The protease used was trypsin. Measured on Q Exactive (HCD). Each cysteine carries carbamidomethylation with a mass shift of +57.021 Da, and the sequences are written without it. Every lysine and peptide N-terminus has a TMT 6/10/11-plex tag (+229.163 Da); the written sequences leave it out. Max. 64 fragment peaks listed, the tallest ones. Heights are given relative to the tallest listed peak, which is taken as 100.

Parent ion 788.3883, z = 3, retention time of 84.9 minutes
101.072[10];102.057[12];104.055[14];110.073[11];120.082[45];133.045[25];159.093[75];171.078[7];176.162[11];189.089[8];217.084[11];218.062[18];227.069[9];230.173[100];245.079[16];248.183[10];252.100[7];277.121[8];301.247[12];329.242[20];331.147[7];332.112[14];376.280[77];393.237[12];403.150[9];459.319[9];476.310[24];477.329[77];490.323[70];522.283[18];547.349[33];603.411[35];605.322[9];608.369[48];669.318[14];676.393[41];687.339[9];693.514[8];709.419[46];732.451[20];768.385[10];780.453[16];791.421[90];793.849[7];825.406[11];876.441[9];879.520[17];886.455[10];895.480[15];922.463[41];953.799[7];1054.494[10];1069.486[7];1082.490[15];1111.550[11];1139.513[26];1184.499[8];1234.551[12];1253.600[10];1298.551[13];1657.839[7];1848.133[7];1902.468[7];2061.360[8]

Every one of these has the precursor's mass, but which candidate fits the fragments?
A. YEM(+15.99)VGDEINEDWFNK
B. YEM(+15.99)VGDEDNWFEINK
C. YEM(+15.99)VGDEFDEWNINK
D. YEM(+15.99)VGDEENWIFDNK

Choice B (YEM(+15.99)VGDEDNWFEINK). The matched b and y ions number 8 for A, 13 for B, 9 for C and 8 for D.

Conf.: 99%
Identified fragments: 230.173 (intact tag) | 376.280 (y1) | 159.093 (imm. W) | 490.323 (y2) | 120.082 (imm. F) | 603.411 (y3) | 732.451 (y4) | 522.283 (b2) | 879.520 (y5) | 104.055 (imm. M) | 669.318 (b3) | 1298.551 (b9) | 1234.551 (b9-CH4SO) | 102.057 (imm. E) | 393.237 (b1) | 825.406 (b5) | 768.385 (b4) | 876.441 (b6-CH4SO) | 605.322 (b3-CH4SO) | 1184.499 (b8) | 1069.486 (b7)